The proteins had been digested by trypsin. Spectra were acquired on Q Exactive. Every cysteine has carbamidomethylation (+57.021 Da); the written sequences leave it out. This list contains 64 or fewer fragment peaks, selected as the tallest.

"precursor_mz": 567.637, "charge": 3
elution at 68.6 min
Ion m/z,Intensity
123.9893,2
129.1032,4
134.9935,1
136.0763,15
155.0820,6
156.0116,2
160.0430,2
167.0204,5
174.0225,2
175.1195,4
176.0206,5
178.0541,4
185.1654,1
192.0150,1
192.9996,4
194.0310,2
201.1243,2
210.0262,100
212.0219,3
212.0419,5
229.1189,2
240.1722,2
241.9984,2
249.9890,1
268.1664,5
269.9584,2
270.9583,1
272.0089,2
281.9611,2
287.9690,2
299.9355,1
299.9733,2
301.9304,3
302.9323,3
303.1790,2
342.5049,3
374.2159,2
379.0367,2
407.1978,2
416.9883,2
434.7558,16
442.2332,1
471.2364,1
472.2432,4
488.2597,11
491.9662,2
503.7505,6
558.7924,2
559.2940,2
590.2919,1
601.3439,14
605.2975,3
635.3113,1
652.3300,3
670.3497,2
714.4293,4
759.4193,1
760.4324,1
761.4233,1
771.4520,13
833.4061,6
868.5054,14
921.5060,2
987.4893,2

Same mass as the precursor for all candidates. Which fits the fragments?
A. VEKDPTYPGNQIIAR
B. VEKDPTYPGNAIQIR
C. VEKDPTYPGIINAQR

Best fit: C
Match counts for b and y ions: 10 for A, 10 for B and 14 for C.

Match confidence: very strong, 99%
Fragment matches: 175.12 is y1, 303.18 is y2, 374.22 is y3, 488.26 is y4, 601.34 is y5, 714.43 is y6, 771.45 is y7, 868.51 is y8, 434.76 is y8(2+), 229.12 is b2, 472.24 is b4, 670.35 is b6, 833.41 is b7, 987.49 is b9, 471.24 is y4-NH3, 652.33 is b6-H2O, 201.12 is a2, 268.17 is internal PGI, 442.23 is internal KDPT, 136.08 is Imm-Y